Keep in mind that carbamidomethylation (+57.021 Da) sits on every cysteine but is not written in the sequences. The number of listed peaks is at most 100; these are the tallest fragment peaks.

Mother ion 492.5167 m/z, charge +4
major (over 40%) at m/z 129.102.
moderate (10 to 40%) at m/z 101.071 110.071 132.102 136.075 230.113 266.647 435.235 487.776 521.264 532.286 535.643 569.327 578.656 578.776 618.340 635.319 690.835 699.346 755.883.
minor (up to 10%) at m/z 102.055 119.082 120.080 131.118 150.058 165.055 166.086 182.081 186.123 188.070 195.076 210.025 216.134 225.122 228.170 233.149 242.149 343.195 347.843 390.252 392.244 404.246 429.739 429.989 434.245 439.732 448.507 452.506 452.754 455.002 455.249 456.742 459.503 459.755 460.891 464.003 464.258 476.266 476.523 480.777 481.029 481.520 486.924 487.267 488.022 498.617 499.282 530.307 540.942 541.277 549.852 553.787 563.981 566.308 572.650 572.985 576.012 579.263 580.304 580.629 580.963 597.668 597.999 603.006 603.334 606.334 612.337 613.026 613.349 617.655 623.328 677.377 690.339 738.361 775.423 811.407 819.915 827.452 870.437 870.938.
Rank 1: VKTQLQLDERSHPPRY
Certainty: 0.99
Lower-ranked matches: none
Modified residues: none
Formula: C86H139N27O26
Calculated monoisotopic mass: 1966.0385 Da
Precursor error: -0.4 ppm
Share of listed intensity explained: 37%
Species: Homo sapiens
Order not shown by the fragments: S11-H12, P14-R15
Identified fragments: 182.08 y1, 435.24 y3, 532.29 y4, 266.65 y4(2+), 456.74 y7(2+), 521.26 y8(2+), 347.84 y8(3+), 578.78 y9(2+), 635.32 y10(2+), 699.35 y11(2+), 755.88 y12(2+), 819.92 y13(2+), 870.44 y14(2+), 580.63 y14(3+), 623.33 y15(3+), 228.17 b2, 606.33 b10(2+), 738.36 y6-H2O, 690.34 y11-H2O(2+), 690.84 y11-NH3(2+), 811.41 y13-NH3(2+), 455.25 b8-NH3(2+), 343.20 int(TQL), 101.07 imm(Q), 102.06 imm(E), 110.07 imm(H), 136.08 imm(Y), 580.96 y14(3+) isotope, 870.94 y14(2+) isotope

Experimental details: Source species: Homo sapiens. Sarkosyl-insoluble filaments, HFIP disassembly, urea, reduction/alkylation, chymotrypsin digestion, STAGE-tip fractionation (5-60% MeCN), nanoLC C18, Q Exactive Plus, DDA top15. Conditions of this sample: material: prefrontal cortex, sarkosyl-insoluble filament extract; clinical group: FTLD-TDP type C; extract: sarkosyl-insoluble, chymotrypsin digest; fraction: 4. Enzyme used for proteolysis: chymotrypsin. The fragmentation method was HCD, and the measurements were made on Q Exactive Plus.